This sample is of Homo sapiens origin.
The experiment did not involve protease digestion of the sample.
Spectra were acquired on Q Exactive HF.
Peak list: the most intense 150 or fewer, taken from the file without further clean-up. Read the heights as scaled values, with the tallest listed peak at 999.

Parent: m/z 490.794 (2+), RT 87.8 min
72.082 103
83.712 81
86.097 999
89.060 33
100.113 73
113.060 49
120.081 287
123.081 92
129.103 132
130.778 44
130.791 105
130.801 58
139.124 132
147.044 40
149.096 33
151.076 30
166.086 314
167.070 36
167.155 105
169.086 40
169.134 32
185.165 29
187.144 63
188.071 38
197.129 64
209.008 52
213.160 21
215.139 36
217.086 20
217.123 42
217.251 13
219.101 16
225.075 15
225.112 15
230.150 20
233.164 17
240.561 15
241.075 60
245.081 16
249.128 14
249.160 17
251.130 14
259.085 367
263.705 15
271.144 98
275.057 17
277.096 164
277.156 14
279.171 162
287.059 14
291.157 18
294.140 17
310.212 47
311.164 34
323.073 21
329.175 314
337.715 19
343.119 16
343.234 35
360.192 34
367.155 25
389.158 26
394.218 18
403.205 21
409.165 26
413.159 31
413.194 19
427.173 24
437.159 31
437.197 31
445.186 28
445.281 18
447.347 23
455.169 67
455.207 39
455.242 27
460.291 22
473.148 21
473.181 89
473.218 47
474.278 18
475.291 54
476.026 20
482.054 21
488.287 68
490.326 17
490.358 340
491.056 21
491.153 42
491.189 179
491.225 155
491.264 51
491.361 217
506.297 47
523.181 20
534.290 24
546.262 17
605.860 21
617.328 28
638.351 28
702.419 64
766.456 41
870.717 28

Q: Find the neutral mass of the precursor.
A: Subtract 1.00728 from the m/z and multiply the result by 2: 979.573 Da.

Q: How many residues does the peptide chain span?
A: It contains 8 residues.

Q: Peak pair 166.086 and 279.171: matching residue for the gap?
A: A difference of 113.085 is observed; it matches leucine or isoleucine (L/I), residue mass 113.084.

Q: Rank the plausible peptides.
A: ITKYPVLF (99%)

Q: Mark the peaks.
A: immonium V 72.082; immonium L/I 86.097; immonium F 120.081; y1 166.086; a2 187.144; b2-H2O 197.129; b2 215.139; y2 279.171; internal-PVL 310.212; b3 343.234; internal-YPV 360.192; y4 475.291; b4-H2O 488.287; b4 506.297; y5 638.351; b6 702.419; y6 766.456

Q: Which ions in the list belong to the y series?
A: y1, y2, y4, y5 and y6.

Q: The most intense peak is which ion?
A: What appears at m/z 86.097 is immonium L/I, namely the immonium ion of leucine or isoleucine.